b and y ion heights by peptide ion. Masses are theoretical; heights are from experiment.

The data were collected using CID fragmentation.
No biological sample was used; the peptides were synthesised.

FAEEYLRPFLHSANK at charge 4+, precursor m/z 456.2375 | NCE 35
131.081 1 = y2^2
147.113 4 = y1
186.099 1 = y5^3
219.113 129 = b2
261.156 4 = y2
272.817 1 = y7^3
278.646 26 = y5^2
305.168 1 = y8^3
332.193 6 = y3
335.188 3 = y6^2
348.155 12 = b3
357.202 8 = y9^3
394.896 8 = y10^3
408.722 1 = y7^2
419.225 59 = y4
449.251 57 = y11^3
468.575 20 = b11^3
477.198 4 = b4
497.586 3 = b12^3
521.265 2 = b13^3
535.279 817 = y13^3
535.299 817 = y9^2
556.284 24 = y5
558.958 1000 = y14^3
559.279 1000 = b14^3
577.287 10 = b9^2
591.841 41 = y10^2
633.830 16 = b10^2
640.261 3 = b5
669.368 4 = y6
673.372 127 = y11^2
702.359 1 = b11^2
737.894 163 = y12^2
753.345 1 = b6
781.394 2 = b13^2
816.436 1 = y7
909.446 3 = b7
913.489 5 = y8
1006.499 1 = b8
1153.568 1 = b9

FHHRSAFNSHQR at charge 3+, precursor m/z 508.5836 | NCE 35
175.119 9 = y1
264.138 7 = y4^2
285.135 219 = b2
289.651 5 = b4^2
303.178 21 = y2
321.159 6 = y5^2
333.167 6 = b5^2
368.686 30 = b6^2
422.194 14 = b3
430.212 70 = y7^2
440.236 18 = y3
442.220 45 = b7^2
473.728 9 = y8^2
499.241 178 = b8^2
527.268 59 = y4
542.757 29 = b9^2
551.779 74 = y9^2
578.295 6 = b4
611.287 46 = b10^2
620.308 1000 = y10^2
641.311 21 = y5
675.316 42 = b11^2
688.838 44 = y11^2
736.364 4 = b6
788.380 11 = y6
859.417 6 = y7
883.432 9 = b7
997.475 1 = b8

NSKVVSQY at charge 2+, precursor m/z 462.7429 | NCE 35
182.081 644 = y1
202.082 97 = b2
215.126 9 = b4^2
308.177 46 = b6^2
310.140 223 = y2
330.177 91 = b3
362.205 61 = y6^2
372.206 427 = b7^2
397.172 813 = y3
405.721 115 = y7^2
429.246 104 = b4
496.240 80 = y4
528.314 1000 = b5
595.309 103 = y5
615.346 183 = b6
723.404 340 = y6
743.405 818 = b7
810.436 32 = y7